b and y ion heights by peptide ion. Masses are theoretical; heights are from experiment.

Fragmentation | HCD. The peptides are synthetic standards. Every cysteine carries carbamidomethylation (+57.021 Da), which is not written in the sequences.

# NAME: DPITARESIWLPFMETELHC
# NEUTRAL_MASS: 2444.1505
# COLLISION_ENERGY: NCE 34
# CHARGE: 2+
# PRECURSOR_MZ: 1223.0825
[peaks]
179.048(0.15) [y1]  213.087(0.03) [b2]
316.107(1.00) [y2]  326.171(0.02) [b3]
427.219(0.02) [b4]  429.191(0.27) [y3]
558.234(0.08) [y4]  585.301(0.05) [b10++]
641.843(0.06) [b11++]  654.357(0.03) [b6]
659.282(0.12) [y5]  690.370(0.05) [b12++]
763.904(0.03) [b13++]  788.324(0.09) [y6]
870.432(0.04) [b8]  919.365(0.06) [y7]
983.516(0.12) [b9]  1060.501(0.03) [y17++]
1066.433(0.04) [y8]  1134.062(0.03) [b19++]
1163.486(0.51) [y9]  1165.569(0.51) [y19++]
1169.595(0.22) [b10]  1276.570(0.08) [y10]
1282.679(0.61) [b11]  1462.649(0.05) [y11]
1526.800(0.05) [b13]  1657.841(0.04) [b14]
1786.883(0.04) [b15]

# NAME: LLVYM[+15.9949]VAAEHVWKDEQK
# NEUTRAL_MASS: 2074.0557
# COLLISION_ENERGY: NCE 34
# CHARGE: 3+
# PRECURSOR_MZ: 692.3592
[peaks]
147.113(0.15) [y1]  227.175(0.87) [b2]
275.171(0.05) [y2]  326.244(0.04) [b3]
404.214(0.03) [y3]  519.241(0.05) [y4]
535.275(0.04) [y8++]  647.336(0.05) [y5]
670.833(0.06) [y11++]  720.367(0.05) [y12++]
793.885(0.04) [y13++]  833.415(0.10) [y6]
836.432(0.07) [b14++]  924.951(1.00) [y15++]
932.484(0.06) [y7]  981.493(0.22) [y16++]
1006.528(0.06) [b9]  1069.542(0.05) [y8]
1198.585(0.04) [y9]  1269.622(0.03) [y10]
1340.659(0.04) [y11]

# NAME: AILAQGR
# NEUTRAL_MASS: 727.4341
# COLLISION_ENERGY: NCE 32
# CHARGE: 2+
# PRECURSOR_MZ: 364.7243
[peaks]
175.119(0.54) [y1]  185.128(0.31) [b2]
232.140(0.04) [y2]  360.199(0.21) [y3]
431.236(0.66) [y4]  544.320(1.00) [y5]

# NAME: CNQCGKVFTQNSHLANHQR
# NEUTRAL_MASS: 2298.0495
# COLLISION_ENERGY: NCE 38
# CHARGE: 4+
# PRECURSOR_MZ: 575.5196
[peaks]
175.119(0.56) [y1]  275.081(0.23) [b2]
303.178(0.11) [y2]  369.704(0.12) [y6++]
403.139(0.23) [b3]  438.233(0.08) [y7++]
440.236(0.25) [y3]  481.749(0.06) [y8++]
538.771(0.09) [y9++]  548.239(0.07) [b9++]
554.279(0.43) [y4]  602.800(0.20) [y10++]
625.316(1.00) [y5]  632.980(0.06) [y16+++]
653.324(0.41) [y11++]  726.858(0.36) [y12++]
738.401(0.74) [y6]  776.392(0.20) [y13++]
875.459(0.27) [y7]  962.492(0.31) [y8]
1076.534(0.19) [y9]

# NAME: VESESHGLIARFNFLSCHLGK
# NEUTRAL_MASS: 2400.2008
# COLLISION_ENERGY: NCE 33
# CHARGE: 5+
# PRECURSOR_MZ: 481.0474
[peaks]
147.113(0.19) [y1]  204.134(0.38) [y2]
227.642(0.05) [y4++]  229.118(0.32) [b2]
307.658(0.04) [y5++]  317.218(0.29) [y3]
351.174(0.12) [y6++]  454.277(0.25) [y4]
559.308(0.05) [y14+++]  578.315(0.05) [y15+++]
614.308(0.29) [y5]  624.002(0.28) [y16+++]
653.012(0.13) [y17+++]  663.844(0.07) [b12++]
689.856(0.05) [y11++]  696.027(0.10) [y18+++]
701.340(1.00) [y6]  725.037(0.09) [y19+++]
725.375(0.36) [y12++]  781.917(0.19) [y13++]
814.424(0.11) [y7]  866.969(0.25) [y15++]

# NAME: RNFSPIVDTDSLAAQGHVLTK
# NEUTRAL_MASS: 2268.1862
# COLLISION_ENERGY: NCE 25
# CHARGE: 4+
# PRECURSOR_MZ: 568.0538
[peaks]
147.113(0.09) [y1]  248.160(0.09) [y2]
253.130(0.10) [b4++]  301.656(0.37) [b5++]
358.198(0.08) [b6++]  361.245(0.05) [y3]
407.732(0.09) [b7++]  418.220(0.08) [b3]
447.577(0.03) [y13+++]  462.767(0.12) [y9++]
465.246(0.05) [b8++]  505.252(0.61) [b4]
515.769(0.04) [b9++]  518.942(0.08) [y15+++]
562.825(0.20) [y11++]  588.988(0.10) [y17+++]
620.338(0.26) [y12++]  654.393(0.09) [y6]
670.862(0.43) [y13++]  708.367(0.04) [b20+++]
715.389(1.00) [b6]  728.376(0.81) [y14++]
777.910(0.73) [y15++]  782.452(0.10) [y7]
814.457(0.09) [b7]  834.452(0.05) [y16++]
853.489(0.15) [y8]  882.978(0.05) [y17++]
924.526(0.18) [y9]  929.484(0.07) [b8]

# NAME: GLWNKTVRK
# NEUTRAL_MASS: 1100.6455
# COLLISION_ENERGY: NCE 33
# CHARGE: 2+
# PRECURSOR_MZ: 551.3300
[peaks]
147.113(0.05) [y1]  171.113(0.10) [b2]
300.169(0.03) [b5++]  303.214(0.07) [y2]
316.216(0.02) [y5++]  357.192(0.08) [b3]
373.238(0.12) [y6++]  402.282(0.10) [y3]
466.277(0.68) [y7++]  471.235(0.03) [b4]
478.277(0.11) [b8++]  503.330(0.67) [y4]
522.819(0.11) [y8++]  631.425(0.50) [y5]
700.378(0.02) [b6]  745.468(1.00) [y6]
799.446(0.01) [b7]  931.547(0.45) [y7]
955.547(0.02) [b8]

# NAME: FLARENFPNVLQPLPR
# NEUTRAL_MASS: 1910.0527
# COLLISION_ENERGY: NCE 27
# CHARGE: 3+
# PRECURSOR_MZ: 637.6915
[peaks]
175.119(0.02) [y1]  241.658(0.08) [y4++]
261.160(0.04) [b2]  272.172(0.09) [y2]
305.687(0.01) [y5++]  332.197(0.01) [b3]
362.229(0.01) [y6++]  366.195(0.01) [b6++]
385.256(0.02) [y3]  411.763(0.01) [y7++]
439.730(0.03) [b7++]  482.309(1.00) [y4]
488.256(0.05) [b8++]  488.298(0.01) [b4]
517.311(0.14) [y9++]  545.277(0.26) [b9++]
590.846(0.01) [y10++]  594.812(0.29) [b10++]
610.367(0.45) [y5]  617.341(0.01) [b5]
651.354(0.04) [b11++]  712.388(0.01) [y12++]
715.383(0.02) [b12++]  723.451(0.39) [y6]
731.383(0.09) [b6]  763.909(0.01) [b13++]
790.439(0.01) [y13++]  822.520(0.06) [y7]
825.957(0.08) [y14++]  878.452(0.29) [b7]
882.499(0.01) [y15++]  936.562(0.06) [y8]
975.505(0.01) [b8]  1033.615(0.05) [y9]
1089.548(0.13) [b9]  1188.616(0.10) [b10]
1301.700(0.04) [b11]  1429.759(0.01) [b12]

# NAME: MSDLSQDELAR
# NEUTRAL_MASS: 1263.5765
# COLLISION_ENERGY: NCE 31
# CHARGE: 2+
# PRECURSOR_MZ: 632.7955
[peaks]
175.119(0.18) [y1]  219.080(0.14) [b2]
246.156(0.10) [y2]  334.107(0.53) [b3]
359.240(0.06) [y3]  447.191(0.03) [b4]
488.283(0.12) [y4]  534.223(0.03) [b5]
603.310(0.24) [y5]  731.368(0.25) [y6]
818.400(1.00) [y7]  931.484(0.25) [y8]
1046.511(0.30) [y9]  1133.543(0.29) [y10]

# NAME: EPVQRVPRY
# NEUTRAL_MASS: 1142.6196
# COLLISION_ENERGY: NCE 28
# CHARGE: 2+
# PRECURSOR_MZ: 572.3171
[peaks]
182.081(0.04) [y1]  409.735(0.01) [y6++]
435.235(0.07) [y3]  459.269(0.01) [y7++]
481.780(0.15) [b8++]  507.796(1.00) [y8++]
534.303(0.04) [y4]  610.331(0.01) [b5]
709.399(0.01) [b6]

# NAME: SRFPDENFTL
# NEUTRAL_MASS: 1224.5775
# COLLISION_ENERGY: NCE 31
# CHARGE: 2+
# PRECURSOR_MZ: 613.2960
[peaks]
132.102(0.17) [y1]  233.150(0.51) [y2]
244.140(0.08) [b2]  391.209(0.13) [b3]
497.225(0.13) [b8++]  547.749(0.14) [b9++]
603.289(0.28) [b5]  732.331(0.33) [b6]
846.374(1.00) [b7]  993.442(0.54) [b8]
1094.490(0.12) [b9]

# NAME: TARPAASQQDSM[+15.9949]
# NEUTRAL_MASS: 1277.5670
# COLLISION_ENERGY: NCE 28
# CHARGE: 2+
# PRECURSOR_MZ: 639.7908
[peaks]
166.053(1.00) [y1]  253.085(0.56) [y2]
329.193(0.74) [b3]  368.112(0.38) [y3]
456.238(0.08) [b9++]  496.171(0.19) [y4]
497.283(0.13) [b5]  513.752(0.14) [b10++]
557.268(0.11) [b11++]  568.320(0.47) [b6]
655.352(0.26) [b7]  711.261(0.08) [y6]
783.411(0.54) [b8]  911.469(0.65) [b9]
950.388(0.25) [y9]  1026.496(0.68) [b10]
1106.490(0.08) [y10]  1113.528(0.50) [b11]

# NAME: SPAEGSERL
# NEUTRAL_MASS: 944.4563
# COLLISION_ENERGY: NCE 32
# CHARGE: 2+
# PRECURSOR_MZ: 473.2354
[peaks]
132.102(0.01) [y1]  185.092(0.35) [b2]
256.129(0.20) [b3]  288.203(0.05) [y2]
381.193(0.01) [y7++]  385.172(0.06) [b4]
407.688(0.02) [b8++]  417.246(0.02) [y3]
429.719(0.48) [y8++]  442.193(0.01) [b5]
504.278(0.07) [y4]  561.299(0.69) [y5]
690.342(0.68) [y6]  761.379(1.00) [y7]
858.432(0.05) [y8]